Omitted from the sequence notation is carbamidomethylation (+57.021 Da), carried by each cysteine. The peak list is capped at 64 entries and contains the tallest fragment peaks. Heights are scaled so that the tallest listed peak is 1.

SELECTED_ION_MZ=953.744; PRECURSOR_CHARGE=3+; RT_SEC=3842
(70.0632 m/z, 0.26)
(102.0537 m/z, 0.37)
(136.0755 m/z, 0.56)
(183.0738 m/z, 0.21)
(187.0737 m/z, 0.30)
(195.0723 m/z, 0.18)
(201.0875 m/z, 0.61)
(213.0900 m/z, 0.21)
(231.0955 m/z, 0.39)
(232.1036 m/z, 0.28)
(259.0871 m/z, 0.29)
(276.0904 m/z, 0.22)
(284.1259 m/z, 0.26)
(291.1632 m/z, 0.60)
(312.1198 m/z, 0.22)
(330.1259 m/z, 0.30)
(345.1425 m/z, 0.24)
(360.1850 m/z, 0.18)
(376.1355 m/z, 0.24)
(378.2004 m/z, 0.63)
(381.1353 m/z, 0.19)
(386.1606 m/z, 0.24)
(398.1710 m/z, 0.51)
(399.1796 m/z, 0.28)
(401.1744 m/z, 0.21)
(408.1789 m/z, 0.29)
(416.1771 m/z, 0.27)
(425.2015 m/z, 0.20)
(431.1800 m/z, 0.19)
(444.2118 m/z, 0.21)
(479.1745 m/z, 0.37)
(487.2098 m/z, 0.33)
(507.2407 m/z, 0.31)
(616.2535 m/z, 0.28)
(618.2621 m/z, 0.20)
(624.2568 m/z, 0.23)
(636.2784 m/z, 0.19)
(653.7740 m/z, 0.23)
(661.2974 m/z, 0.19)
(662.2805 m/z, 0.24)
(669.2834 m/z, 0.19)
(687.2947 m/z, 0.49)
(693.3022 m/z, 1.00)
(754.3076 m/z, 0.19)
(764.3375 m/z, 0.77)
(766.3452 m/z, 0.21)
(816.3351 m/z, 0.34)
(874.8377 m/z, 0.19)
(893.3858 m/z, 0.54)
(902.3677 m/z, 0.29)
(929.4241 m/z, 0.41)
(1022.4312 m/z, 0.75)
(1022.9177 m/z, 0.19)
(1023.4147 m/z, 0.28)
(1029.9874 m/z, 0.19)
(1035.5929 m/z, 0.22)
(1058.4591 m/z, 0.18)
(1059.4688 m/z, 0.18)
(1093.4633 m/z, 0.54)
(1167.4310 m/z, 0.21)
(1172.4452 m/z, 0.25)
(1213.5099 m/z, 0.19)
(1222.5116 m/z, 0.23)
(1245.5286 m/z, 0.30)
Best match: GGETAAEAELEGEYETEAEEAGEESGSK (prob. 90%)
Modifications: none
Calculated mass: 2858.1737 Da
Share of listed intensity explained: 62%
Bonds covered: 19 of 27
Precursor neutral mass: 2858.210 Da
Peak identities: {"102.0537": "E immonium", "136.0755": "Y immonium", "201.0875": "internal-AE", "231.0955": "internal-ET", "291.1632": "y3+", "345.1425": "b4+", "360.1850": "y4-H2O+", "378.2004": "y4+", "398.1710": "b5-H2O+", "416.1771": "b5+", "431.1800": "internal-ETEA", "479.1745": "internal-EGEY", "487.2098": "b6+", "507.2407": "y5+", "616.2535": "b7+", "618.2621": "y6-H2O+", "636.2784": "y6+", "653.7740": "y13-NH3++", "662.2805": "y13++", "669.2834": "b8-H2O+", "687.2947": "b8+", "693.3022": "y7+", "764.3375": "y8+", "816.3351": "b9+", "893.3858": "y9+", "929.4241": "b10+", "1022.4312": "y10+", "1058.4591": "b11+", "1059.4688": "b11+ isotope", "1093.4633": "y11+", "1213.5099": "y23-H2O++", "1222.5116": "y12+"}

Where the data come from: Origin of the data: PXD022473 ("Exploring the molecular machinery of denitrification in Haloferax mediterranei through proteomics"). Sample origin: Haloferax mediterranei ATCC 33500. The sample: strain: R-4 (ATCC 33500); material: membrane fraction (detergent micelles); genotype: wild type; treatment: anaerobic with 50 mM nitrate (denitrifying); time: 6 days anaerobic incubation; medium: 20% salt water with 0.5% yeast extract; extract: Triton X-100 solubilised membrane proteins; method: reversed-phase peptide LC, positive ESI QTOF, Auto MS/MS. Proteins were cut into peptides with trypsin. Fragmentation: CID.